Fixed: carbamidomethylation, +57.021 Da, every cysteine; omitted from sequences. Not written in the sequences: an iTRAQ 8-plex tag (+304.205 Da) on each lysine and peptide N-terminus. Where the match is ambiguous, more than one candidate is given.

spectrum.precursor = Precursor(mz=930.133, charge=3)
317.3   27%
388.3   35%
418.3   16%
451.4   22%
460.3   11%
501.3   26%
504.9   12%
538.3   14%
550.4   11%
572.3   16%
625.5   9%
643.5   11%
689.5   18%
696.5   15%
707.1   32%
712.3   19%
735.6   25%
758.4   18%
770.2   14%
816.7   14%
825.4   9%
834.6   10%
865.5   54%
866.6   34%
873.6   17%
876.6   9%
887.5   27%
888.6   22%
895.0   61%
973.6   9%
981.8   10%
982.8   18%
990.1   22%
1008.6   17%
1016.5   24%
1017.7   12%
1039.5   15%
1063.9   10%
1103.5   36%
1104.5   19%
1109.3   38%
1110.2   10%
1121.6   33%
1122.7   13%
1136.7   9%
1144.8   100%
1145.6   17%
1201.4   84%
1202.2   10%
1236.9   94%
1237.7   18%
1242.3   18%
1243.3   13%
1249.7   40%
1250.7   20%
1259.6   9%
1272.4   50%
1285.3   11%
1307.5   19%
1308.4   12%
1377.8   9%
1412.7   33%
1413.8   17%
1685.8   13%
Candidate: LSAITM(ox)ALQYGSESEEDAALAAAR (confident)
Modified residues: oxidation on M6
Molecular formula: C111[13C]7H194N31[15N]O43S
Theoretical neutral mass: 2787.3903 Da
Explained intensity: 62%
Bonds covered: 17 of 23
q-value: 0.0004
Order not fixed by the main ion series: S2-I4, T5-A7, G11-E13
Peak labels:
mz,ion
317.3,y3
388.3,y4
418.3,b1
501.3,y5
504.9,b7++
572.3,y6
625.5,b9++ or y7-H2O
643.5,y7
689.5,b4
707.1,b10++
758.4,y8
770.2,b12-H2O++ or y15++
825.4,y16-H2O++
834.6,y16++ or b13-H2O++
887.5,y9
1008.6,b7
1016.5,y10
1103.5,y11
1104.5,y11 M+1
1109.3,b18++
1121.6,b8
1122.7,b8 M+1
1144.8,b19++
1201.4,b20++
1236.9,b21++
1249.7,b9
1250.7,b9 M+1
1272.4,b22++
1307.5,b23++
1412.7,b10
1413.8,b10 M+1
1685.8,b13

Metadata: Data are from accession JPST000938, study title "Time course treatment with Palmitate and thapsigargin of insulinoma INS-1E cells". Species sampled: Rattus rattus. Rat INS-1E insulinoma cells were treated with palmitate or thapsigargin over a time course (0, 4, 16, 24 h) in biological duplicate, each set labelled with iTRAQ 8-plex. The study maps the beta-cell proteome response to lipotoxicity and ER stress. Recorded for this sample: material: INS-1E insulinoma cells; strain: INS-1E. The peptides come from proteins digested with trypsin. Instrument: LTQ Orbitrap Velos (fragmentation by CID). Fragment masses are of low resolution, good to about 0.5 m/z.